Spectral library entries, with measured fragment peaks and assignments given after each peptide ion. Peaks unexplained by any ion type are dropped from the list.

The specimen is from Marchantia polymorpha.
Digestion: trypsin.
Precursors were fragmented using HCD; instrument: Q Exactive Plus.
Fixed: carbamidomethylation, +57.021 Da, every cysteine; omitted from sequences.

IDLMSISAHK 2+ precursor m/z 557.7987
<pre>
642.36 999 y6
229.12 880 b2
110.07 874 H immonium
773.40 729 y7
886.48 498 y8
201.12 486 a2
1001.51 477 y9
129.10 456 y1-18
342.20 456 b3
284.17 341 y2
442.24 335 y4
555.32 229 y5
147.11 206 y1
266.16 147 y2-18
</pre>
Confidence: 0.99

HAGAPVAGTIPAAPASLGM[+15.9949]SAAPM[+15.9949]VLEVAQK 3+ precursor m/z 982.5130
<pre>
1114.60 999 b13
875.47 842 b10
1030.56 778 y9
1101.59 331 y10
515.78 292 y9^2
857.46 285 b10-18
966.56 281 y9-64
346.21 273 y3
916.46 263 y18^2
240.13 215 int PAA
1463.72 211 y14
238.12 202 int PAS-18
445.28 179 y4
1259.66 178 y12
1172.63 165 y11
762.39 162 b9
169.10 150 int AP
574.32 142 y5
1043.56 138 b12
557.80 137 b13^2
256.13 136 int PAS
147.11 117 y1
744.37 112 b9-18
1482.79 111 b17
533.28 110 b6
1399.72 108 y14-64
1282.69 107 b15
337.16 105 b4
104.05 101 M immonium
408.22 98 int PAAPA
372.69 93 b9-18^2
429.23 93 b10-18^2
344.16 92 int PM[+15.9949]V
604.32 90 b7
685.35 89 b16^2
687.40 84 y6
245.09 83 int PM[+15.9949]
1037.59 83 y10-64
</pre>
Confidence: 0.99

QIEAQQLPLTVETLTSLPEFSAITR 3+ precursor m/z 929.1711
<pre>
920.48 999 y8
811.43 239 b7
1221.65 232 y11
1120.60 187 y10
1033.56 144 y9
794.40 100 b7-17
294.18 76 int PLT-18
460.74 75 y8^2
540.30 70 int PLTVE
698.34 68 b6
694.39 60 y6
570.29 59 b5
214.15 54 a2
1021.56 54 b9
793.42 54 b7-18
312.15 50 int TVE-18
242.15 47 b2
641.35 42 int PLTVET
681.31 40 b6-17
354.16 39 b3-17
1104.60 39 b10-18
425.20 37 b4-17
1435.77 37 y13
1433.76 36 b13-18
1334.73 35 y12
330.17 34 int TVE
442.23 34 b4
371.19 34 b3
197.13 33 int LT-18
175.12 31 y1
201.12 31 int TV
215.14 28 int LT
1564.81 28 y14
312.19 28 int PLT
547.32 28 y5
225.12 26 b2-17
227.10 25 int PE
276.17 24 y2
823.43 24 y7
680.34 23 b6-18
229.12 22 int VE
1203.66 22 b11-18
552.27 22 b5-18
718.40 21 y13^2
</pre>
Confidence: 0.99

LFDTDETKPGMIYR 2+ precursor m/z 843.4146
<pre>
736.38 999 y6
713.34 295 y12^2
233.16 284 a2
655.82 267 y11^2
965.52 263 y8
786.87 231 y13^2
1094.56 191 y9
834.41 188 precursor-18^2
864.48 178 y7
1425.67 169 y12
1209.59 167 y10
120.08 153 F immonium
175.12 148 y1
261.16 139 b2
376.18 130 b3
1310.63 83 y11
592.26 74 b5
804.34 63 b7-18
338.18 61 y2
136.08 59 Y immonium
605.30 58 y10^2
451.27 53 y3
461.15 53 int DTDE
822.36 50 b7
721.30 49 b6
217.08 48 int DT
477.23 47 b4
639.33 42 y5
479.18 39 int FDTD
547.79 37 y9^2
538.78 36 y9-18^2
704.33 35 y12-18^2
245.08 34 int DE
346.12 31 int TDE
777.87 31 y13-18^2
230.15 31 int TK
447.17 29 int TDET
932.43 29 b8-18
646.82 24 y11-18^2
263.10 24 int FD
703.30 22 b6-18
</pre>
Confidence: 0.99

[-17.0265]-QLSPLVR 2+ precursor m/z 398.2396
<pre>
242.67 999 y4^2
484.32 603 y4
387.27 394 y3
175.12 365 y1
274.19 303 y2
197.13 215 a2
571.36 170 y5
183.15 120 int PL-28
312.15 94 b3
286.18 79 y5^2
211.14 76 int PL
225.12 56 b2
389.23 41 precursor-18^2
391.19 41 b4-18
</pre>
Confidence: 0.99

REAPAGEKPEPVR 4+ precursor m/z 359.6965
<pre>
357.19 999 b3
597.33 710 y5
329.19 338 a3
491.77 299 y9^2
286.15 261 b2
371.24 206 y3
456.25 166 y8^2
175.12 156 y1
363.22 117 y6^2
240.13 107 int APA
258.14 75 int EK
540.29 53 y10^2
141.10 47 int AP-28
102.06 43 E immonium
299.17 42 y5^2
354.21 40 y3-17
197.13 38 int PV
227.62 37 b4^2
725.43 37 y6
227.10 35 int PE
112.09 31 R-17 immonium
159.08 31 int GE-28
187.07 29 int GE
169.10 28 int AP
158.09 28 y1-17
354.71 27 y6-17^2
483.26 25 y4-17
129.07 25 int AG
199.11 23 int PE-28
179.10 22 b3^2
339.18 22 b3-18
355.16 22 int PAGE
297.16 22 int APAG
482.76 21 y9-18^2
157.11 20 y1-18
186.12 18 y3^2
</pre>
Confidence: 0.99